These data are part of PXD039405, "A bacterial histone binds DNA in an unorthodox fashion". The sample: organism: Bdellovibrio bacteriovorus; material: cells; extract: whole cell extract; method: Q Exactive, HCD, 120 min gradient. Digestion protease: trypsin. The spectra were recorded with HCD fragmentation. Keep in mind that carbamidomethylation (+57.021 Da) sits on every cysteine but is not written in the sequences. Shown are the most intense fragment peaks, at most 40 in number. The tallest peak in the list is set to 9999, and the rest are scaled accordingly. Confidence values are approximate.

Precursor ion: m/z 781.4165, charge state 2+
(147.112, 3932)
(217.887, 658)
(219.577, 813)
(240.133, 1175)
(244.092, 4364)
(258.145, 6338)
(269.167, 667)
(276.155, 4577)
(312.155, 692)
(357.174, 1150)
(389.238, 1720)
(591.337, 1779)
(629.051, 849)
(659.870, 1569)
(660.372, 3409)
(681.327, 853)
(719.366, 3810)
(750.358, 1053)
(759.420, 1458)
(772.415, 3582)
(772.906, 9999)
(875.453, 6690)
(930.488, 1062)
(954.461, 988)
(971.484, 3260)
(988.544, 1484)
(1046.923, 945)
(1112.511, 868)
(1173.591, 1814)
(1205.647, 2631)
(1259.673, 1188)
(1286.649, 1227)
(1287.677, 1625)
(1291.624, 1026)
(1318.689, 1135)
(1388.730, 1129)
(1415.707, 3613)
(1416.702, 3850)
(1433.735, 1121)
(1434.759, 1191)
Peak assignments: parent-NH3(2+) = 772.906 | y2-H2O = 258.145 | y2 = 276.155 | b2 = 244.092 | y1 = 147.112 | b12 iso1 = 1416.702 | b12 = 1415.707 | parent-H2O(2+) = 772.415 | b8 = 971.484 | y10 = 1205.647 | b10 = 1173.591 | y5 = 591.337 | y3 = 389.238 | y11(2+) = 659.870 | b6 = 759.420 | b11 = 1286.649 | b3 = 357.174 | y12 = 1433.735 | b8-NH3 = 954.461
Best hit: QDIFVRPDTTLEK
Assignment confidence: 99%
Elemental formula: C69H112N18O23
Intensity explained: 65%
Cleavages seen: 8 of 12
Source protein: Acetyl-CoA acyltransferase (Bd2070, Q6MLE2)
Neutral mass: 1560.818 Da
Apparently also in the isolation window: LASDGMIGVGTTSPTR (2+), giving y7 = 719.366 | y9 = 875.453 | y10 = 988.544 | y13 = 1291.624